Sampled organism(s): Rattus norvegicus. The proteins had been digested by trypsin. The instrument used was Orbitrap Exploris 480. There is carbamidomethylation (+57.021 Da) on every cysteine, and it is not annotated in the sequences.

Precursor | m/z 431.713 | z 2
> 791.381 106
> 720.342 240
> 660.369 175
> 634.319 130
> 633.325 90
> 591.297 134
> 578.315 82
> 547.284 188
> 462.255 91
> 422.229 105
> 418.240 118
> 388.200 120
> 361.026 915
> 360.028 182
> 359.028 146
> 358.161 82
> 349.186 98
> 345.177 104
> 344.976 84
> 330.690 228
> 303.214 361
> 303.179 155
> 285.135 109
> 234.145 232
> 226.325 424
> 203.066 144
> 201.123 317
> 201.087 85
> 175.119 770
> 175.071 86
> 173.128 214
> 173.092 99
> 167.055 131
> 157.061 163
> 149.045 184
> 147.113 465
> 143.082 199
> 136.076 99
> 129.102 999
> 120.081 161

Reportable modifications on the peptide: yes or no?
No, none to report.

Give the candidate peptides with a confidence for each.
AAEEVESK
Probability: 0.99

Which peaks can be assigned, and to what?
mz,ion
129.102,y1-18
143.082,b2
147.113,y1
234.145,y2
345.177,y3-18
462.255,y4
591.297,y5
720.342,y6
791.381,y7

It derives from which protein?
Coiled-coil-helix-coiled-coil-helix domain containing 3 (Chchd3, A0A8I6AD55), residues 171 to 178; number of other genes with the same peptide: 1.